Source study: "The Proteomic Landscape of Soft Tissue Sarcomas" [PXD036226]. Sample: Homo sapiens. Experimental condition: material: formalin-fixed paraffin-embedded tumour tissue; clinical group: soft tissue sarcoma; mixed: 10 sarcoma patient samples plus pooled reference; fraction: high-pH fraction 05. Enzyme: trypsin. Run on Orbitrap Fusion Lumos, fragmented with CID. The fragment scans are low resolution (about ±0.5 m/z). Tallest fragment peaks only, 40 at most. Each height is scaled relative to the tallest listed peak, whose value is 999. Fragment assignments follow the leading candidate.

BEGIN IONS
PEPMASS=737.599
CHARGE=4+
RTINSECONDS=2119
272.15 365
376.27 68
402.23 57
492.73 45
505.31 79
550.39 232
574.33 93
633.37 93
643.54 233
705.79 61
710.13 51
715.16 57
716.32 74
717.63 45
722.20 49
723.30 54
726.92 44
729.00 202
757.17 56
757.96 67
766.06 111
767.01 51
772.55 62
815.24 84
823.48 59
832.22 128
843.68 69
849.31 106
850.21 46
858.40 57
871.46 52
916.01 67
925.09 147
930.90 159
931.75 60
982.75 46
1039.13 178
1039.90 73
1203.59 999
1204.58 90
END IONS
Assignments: y1 +K[TMT6plex] 376.27 | y2 +E 505.31 | y3 +Q 633.37 | y5 +HT 871.46 | y12 2+ 832.22 | y14 2+ +AD 925.09 | b2 +[TMT6plex]-GD 402.23 | b7 2+ 492.73 | b8 2+ +D 550.39 | b10 2+ +AD 643.54 | b13 2+ +TSG 766.06 | b17 2+ 1039.13 | b20 3+ +HTQ 815.24 | y4-H2O 716.32 | y14-H2O 2+ 916.01 | a4 574.33
Suggested sequence: [TMT6plex]-GDLSRPEDADTSGPC[Carbamidomethyl]C[Carbamidomethyl]EHTQEK[TMT6plex]
P(correct): 90%
Chemical formula: C113[13C]8H193N33[15N]2O46S2
Calculated monoisotopic mass: 2946.3489 Da
Backbone bonds with an ion: 9 of 21
Organism: Homo sapiens
Measured neutral mass: 2946.367 Da